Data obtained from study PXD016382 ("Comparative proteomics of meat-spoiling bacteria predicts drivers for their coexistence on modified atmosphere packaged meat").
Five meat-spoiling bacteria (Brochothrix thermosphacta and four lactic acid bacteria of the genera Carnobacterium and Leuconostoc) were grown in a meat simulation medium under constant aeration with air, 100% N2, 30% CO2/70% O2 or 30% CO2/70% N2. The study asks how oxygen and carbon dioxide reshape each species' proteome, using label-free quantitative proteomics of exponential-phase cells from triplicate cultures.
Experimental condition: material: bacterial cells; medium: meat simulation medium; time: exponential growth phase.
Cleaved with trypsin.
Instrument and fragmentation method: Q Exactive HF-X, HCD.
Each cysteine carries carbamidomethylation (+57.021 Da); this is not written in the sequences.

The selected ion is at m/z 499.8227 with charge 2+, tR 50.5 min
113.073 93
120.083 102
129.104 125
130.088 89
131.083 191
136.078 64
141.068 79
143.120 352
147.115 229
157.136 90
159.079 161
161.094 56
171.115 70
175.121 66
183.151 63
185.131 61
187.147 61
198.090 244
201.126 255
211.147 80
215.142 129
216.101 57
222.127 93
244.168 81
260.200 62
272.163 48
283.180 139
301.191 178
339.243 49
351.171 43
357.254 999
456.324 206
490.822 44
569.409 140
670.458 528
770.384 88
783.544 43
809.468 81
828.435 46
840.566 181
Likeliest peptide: GTGITLVPLK
Posterior probability: 99%
Modified residues: none
Molecular formula: C46H83N11O13
Matched intensity: 73%
Bonds covered: 8 of 9
Source protein: SsrA-binding protein (smpB, A0AAW9JPD3)
Protein's organism: Carnobacterium maltaromaticum
Order taken from the database: G1-T2
Fragment annotation:
113.073 93 ?
120.083 102 ?
129.104 125 y1-18
130.088 89 y1-17
131.083 191 a2
136.078 64 ?
141.068 79 b2-18
143.120 352 internal GI-28
147.115 229 y1
157.136 90 ?
159.079 161 b2
161.094 56 ?
171.115 70 internal GI
175.121 66 ?
183.151 63 internal PL-28
185.131 61 ?
187.147 61 internal IT-28
198.090 244 b3-18
201.126 255 ?
211.147 80 internal PL
215.142 129 internal IT
216.101 57 b3
222.127 93 ?
244.168 81 ?
260.200 62 y2
272.163 48 internal TGI
283.180 139 ?
301.191 178 ?
339.243 49 y3-18
351.171 43 ?
357.254 999 y3
456.324 206 y4
490.822 44 precursor-18(2+)
569.409 140 y5
670.458 528 y6
770.384 88 ?
783.544 43 y7
809.468 81 ?
828.435 46 ?
840.566 181 y8